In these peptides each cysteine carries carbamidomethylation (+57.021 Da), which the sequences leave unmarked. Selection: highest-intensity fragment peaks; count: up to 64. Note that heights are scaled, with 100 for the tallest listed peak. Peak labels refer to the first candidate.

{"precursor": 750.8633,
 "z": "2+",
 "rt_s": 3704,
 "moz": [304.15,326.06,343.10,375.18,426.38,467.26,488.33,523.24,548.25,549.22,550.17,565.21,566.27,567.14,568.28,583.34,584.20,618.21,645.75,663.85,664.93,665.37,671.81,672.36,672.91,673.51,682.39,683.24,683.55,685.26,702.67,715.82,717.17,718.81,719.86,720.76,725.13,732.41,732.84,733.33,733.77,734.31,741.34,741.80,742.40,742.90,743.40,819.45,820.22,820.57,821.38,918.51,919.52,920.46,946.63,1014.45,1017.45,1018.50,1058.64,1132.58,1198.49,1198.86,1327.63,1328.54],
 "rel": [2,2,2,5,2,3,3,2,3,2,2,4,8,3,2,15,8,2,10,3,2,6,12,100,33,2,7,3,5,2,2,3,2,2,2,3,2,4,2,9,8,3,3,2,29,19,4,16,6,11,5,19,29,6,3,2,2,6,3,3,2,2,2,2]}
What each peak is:
375.18 y(3) +AER
488.33 y(4) +I
732.41 y(6) +DE
819.45 y(7) +S
918.51 y(8) +V
671.81 y(12)++
583.34 b(6)
682.39 b(7) +V
467.26 b(5)-NH3
566.27 b(6)-NH3
665.37 b(7)-NH3
567.14 b(6)-NH3 isotope
584.20 b(6) isotope
683.24 b(7) isotope
Possible sequences:
#1 ASPNNVVSDEIAER (confidence 99%)
PTMs: none; Formula: C61H101N19O25; Calculated monoisotopic mass: 1499.7216 Da; Matched intensity: 23%; Cleavages seen: 6 of 13; Precursor neutral mass: 1499.712 Da; Residues whose order the peaks leave open: A1-S2, P3-V6, D9-E10, A12-R14

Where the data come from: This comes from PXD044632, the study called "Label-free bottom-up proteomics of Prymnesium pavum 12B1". The sample was taken from Prymnesium parvum. Sample conditions: strain: 12B1; material: lyophilized cell pellet; extract: tryptic peptides (urea/SDS lysate). The peptides come from proteins digested with trypsin. Instrument used: Orbitrap Fusion. Fragmentation used: CID. Fragment m/z values are accurate only to about 0.5.